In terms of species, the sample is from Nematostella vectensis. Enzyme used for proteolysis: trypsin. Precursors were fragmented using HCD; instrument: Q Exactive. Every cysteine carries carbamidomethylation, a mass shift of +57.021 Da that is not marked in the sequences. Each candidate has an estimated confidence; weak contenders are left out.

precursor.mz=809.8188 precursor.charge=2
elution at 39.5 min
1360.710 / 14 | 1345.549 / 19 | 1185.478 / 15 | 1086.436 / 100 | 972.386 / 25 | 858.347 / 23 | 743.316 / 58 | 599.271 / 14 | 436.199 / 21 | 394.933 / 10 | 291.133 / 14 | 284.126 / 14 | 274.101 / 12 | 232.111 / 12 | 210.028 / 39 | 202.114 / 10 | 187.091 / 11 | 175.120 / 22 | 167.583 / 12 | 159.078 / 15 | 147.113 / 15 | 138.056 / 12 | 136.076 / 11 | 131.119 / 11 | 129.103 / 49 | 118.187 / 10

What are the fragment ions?
136.076 Imm-Y
159.078 b2
175.120 y1
274.101 b3
436.199 y3
599.271 y4
743.316 y6
858.347 y7
972.386 y8
1086.436 y9
1185.478 y10
1345.549 y11

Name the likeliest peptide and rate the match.
SADCVNNDGSYTCR
Match confidence: 99%

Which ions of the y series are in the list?
y1, y3, y4, y6, y7, y8, y9, y10 and y11.